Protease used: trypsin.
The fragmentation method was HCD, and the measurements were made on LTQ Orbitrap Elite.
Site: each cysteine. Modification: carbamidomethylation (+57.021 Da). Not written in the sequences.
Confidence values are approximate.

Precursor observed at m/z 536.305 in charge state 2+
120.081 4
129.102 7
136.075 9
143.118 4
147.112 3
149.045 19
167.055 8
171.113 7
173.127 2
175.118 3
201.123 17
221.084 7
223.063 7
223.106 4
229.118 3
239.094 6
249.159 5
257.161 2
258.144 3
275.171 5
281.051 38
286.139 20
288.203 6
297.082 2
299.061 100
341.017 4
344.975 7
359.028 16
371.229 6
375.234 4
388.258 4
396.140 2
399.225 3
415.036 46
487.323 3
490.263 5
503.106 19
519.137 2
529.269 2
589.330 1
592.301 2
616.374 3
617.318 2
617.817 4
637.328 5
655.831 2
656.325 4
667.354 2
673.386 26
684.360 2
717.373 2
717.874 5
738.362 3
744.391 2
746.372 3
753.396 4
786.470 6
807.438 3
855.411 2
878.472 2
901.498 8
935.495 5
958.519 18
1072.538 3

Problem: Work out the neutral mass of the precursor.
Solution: From (m/z − 1.00728) × 2 we get 1070.595 Da.

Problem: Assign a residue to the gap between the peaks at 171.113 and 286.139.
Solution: The gap comes to 115.026. The residue that fits is aspartate (D), residue mass 115.027.

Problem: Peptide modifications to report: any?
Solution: No, none.

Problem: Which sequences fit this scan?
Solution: LGDIGEVIQK
Confidence: 99%

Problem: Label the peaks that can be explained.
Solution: 129.102 y1-H2O, 143.118 a2, 147.112 y1, 171.113 b2, 257.161 y2-H2O, 258.144 a3, 275.171 y2, 286.139 b3, 371.229 y3-NH3, 388.258 y3, 399.225 b4, 487.323 y4, 673.386 y6, 684.360 b7, 786.470 y7, 901.498 y8, 958.519 y9

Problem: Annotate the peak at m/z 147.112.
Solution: Ion: y1. m/z: 147.112. Corresponds to the last residue (K), charge 1+.

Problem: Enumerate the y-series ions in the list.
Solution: y1, y2, y3, y4, y6, y7, y8 and y9.